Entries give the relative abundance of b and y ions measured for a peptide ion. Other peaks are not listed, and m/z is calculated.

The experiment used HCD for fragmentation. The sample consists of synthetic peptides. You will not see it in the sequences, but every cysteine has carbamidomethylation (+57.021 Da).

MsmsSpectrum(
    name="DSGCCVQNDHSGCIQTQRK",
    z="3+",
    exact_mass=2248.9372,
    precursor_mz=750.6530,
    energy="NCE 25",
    mz_array=np.array([147.113,203.066,303.214,387.235,420.118,431.272,495.761,532.320,539.277,580.149,607.807,660.379,665.320,679.217,722.341,773.463,786.371,807.276,835.905,915.920,990.515,995.936,1024.446,1077.547]),
    intensity_array=np.array([1,13,2,3,17,2,5,6,11,8,14,7,11,9,40,3,75,4,49,100,4,16,35,4]),
    ann=["y1","b2","y2","y6++","b4","y3","y8++","y4","y9++","b5","y10++","y5","y11++","b6","y12++","y6","y13++","b7","y14++","y15++","y8","y16++","y17++","y9"]
)

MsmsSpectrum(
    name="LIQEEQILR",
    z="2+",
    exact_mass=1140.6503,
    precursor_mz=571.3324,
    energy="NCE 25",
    mz_array=np.array([175.119,227.175,288.203,329.698,355.234,401.287,458.248,484.277,514.790,529.346,613.319,658.388,741.378,787.431,854.462,915.489,1028.573]),
    intensity_array=np.array([14,47,19,1,17,11,64,5,18,14,3,21,2,47,2,100,4]),
    ann=["y1","b2","y2","y5++","b3","y3","y7++","b4","y8++","y4","b5","y5","b6","y6","b7","y7","y8"]
)

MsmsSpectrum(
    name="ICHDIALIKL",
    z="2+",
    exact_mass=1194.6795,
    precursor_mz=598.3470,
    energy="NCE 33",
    mz_array=np.array([132.102,260.197,274.122,373.281,411.181,461.790,486.365,526.208,532.800,541.805,557.402,639.292,670.486,710.329,785.513,823.413,922.572,936.497,1082.603]),
    intensity_array=np.array([5,62,10,7,10,13,2,38,3,18,5,25,5,100,8,81,18,17,4]),
    ann=["y1","y2","b2","y3","b3","y8++","y4","b4","b9++","y9++","y5","b5","y6","b6","y7","b7","y8","b8","y9"]
)

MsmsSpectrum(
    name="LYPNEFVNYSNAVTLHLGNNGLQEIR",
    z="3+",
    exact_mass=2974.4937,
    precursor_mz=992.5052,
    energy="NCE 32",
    mz_array=np.array([175.119,277.155,288.203,417.246,625.834,715.410,732.900,764.361,829.453,874.974,918.490,943.496,1000.021,1000.517,1057.043,1106.577,1113.601,1180.111,1244.633,1250.660,1301.654,1350.180,1363.744,1464.792,1563.860]),
    intensity_array=np.array([19,11,19,7,22,6,8,9,6,6,28,9,34,100,59,36,58,20,8,55,11,9,19,29,11]),
    ann=["y1","b2","y2","y3","y11++","y6","y13++","b6","y7","y16++","y17++","y8","y18++","y9","y19++","y20++","y10","y21++","y22++","y11","y23++","y24++","y12","y13","y14"]
)

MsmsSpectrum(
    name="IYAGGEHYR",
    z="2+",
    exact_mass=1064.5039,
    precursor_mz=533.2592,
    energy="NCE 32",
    mz_array=np.array([175.119,277.155,331.156,338.182,348.192,359.667,395.186,475.241,476.717,604.284,661.305,718.327,789.364,952.427]),
    intensity_array=np.array([5,25,1,3,3,9,25,8,25,2,5,34,100,28]),
    ann=["y1","b2","y5++","y2","b3","y6++","y7++","y3","y8++","y4","y5","y6","y7","y8"]
)

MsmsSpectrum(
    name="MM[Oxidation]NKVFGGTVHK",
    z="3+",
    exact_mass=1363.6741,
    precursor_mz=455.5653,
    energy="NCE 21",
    mz_array=np.array([147.113,271.158,279.083,299.669,310.648,373.203,384.183,412.693,491.728,521.221,541.309,543.806,598.331,609.792,617.324,620.289,745.399,767.358,844.468,1081.517]),
    intensity_array=np.array([22,6,12,16,19,54,42,5,5,21,19,67,83,28,100,43,51,5,5,3]),
    ann=["y1","y5++","b2","y6++","b5++","y7++","b6++","b7++","b9++","b4","y5","y10++","y6","b11++","y11++","b5","y7","b6","y8","b10"]
)

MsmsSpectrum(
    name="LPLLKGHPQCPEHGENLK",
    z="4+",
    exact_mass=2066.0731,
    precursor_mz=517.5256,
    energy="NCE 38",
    mz_array=np.array([147.113,211.144,260.197,324.228,349.185,374.240,436.872,462.233,501.565,503.282,542.248,544.263,560.304,581.958,606.277,619.653,652.004,654.804,697.363,723.333,751.844,815.891,826.405,872.433,923.458,1083.489,1308.600]),
    intensity_array=np.array([59,100,16,26,24,19,26,20,4,11,21,23,80,19,4,14,4,86,50,5,22,31,5,22,65,23,33]),
    ann=["y1","b2","y2","b3","y6++","y3","y11+++","y8++","y13+++","y4","y9++","y14+++","y5","y15+++","y10++","y16+++","y17+++","y11++","y6","y12++","y13++","y14++","y7","y15++","y8","y9","y11"]
)

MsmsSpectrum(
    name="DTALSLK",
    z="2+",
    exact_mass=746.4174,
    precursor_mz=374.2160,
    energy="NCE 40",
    mz_array=np.array([147.113,217.082,260.197,288.119,347.229,460.313,531.350,632.398]),
    intensity_array=np.array([100,18,56,1,76,39,38,2]),
    ann=["y1","b2","y2","b3","y3","y4","y5","y6"]
)

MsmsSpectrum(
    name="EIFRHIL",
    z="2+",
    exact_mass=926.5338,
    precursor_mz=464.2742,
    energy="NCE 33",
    mz_array=np.array([132.102,243.134,245.186,342.185,343.211,382.245,398.727,399.753,538.346,546.303,683.362,685.414,796.446,798.498]),
    intensity_array=np.array([7,6,15,17,7,5,14,8,14,41,100,91,5,7]),
    ann=["y1","b2","y2","b5++","y5++","y3","b6++","y6++","y4","b4","b5","y5","b6","y6"]
)

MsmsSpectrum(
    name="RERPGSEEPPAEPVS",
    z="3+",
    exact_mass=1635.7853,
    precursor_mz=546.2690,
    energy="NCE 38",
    mz_array=np.array([106.050,205.118,286.151,302.171,406.704,442.252,471.225,519.752,568.278,603.797,668.318,716.844,812.401,941.444]),
    intensity_array=np.array([2,2,2,11,5,2,27,24,7,35,100,2,1,3]),
    ann=["y1","y2","b2","y3","b7++","b3","b8++","b9++","b10++","b11++","b12++","b13++","b7","b8"]
)

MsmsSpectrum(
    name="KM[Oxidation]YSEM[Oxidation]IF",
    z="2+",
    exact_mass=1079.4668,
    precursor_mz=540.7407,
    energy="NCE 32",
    mz_array=np.array([166.086,276.138,279.170,328.141,401.659,426.206,439.201,526.233,655.276,802.311,915.395]),
    intensity_array=np.array([97,12,28,7,24,6,16,16,95,100,22]),
    ann=["y1","b2","y2","b5++","b6++","y3","b3","b4","b5","b6","b7"]
)

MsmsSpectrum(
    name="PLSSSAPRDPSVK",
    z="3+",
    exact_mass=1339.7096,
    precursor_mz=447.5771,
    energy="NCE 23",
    mz_array=np.array([147.113,211.144,246.181,298.176,430.266,456.233,478.762,522.278,548.275,565.794,597.809,622.336]),
    intensity_array=np.array([6,20,2,3,62,59,2,5,5,100,2,41]),
    ann=["y1","b2","y2","b3","y4","b9++","y9++","y10++","b11++","y11++","b12++","y12++"]
)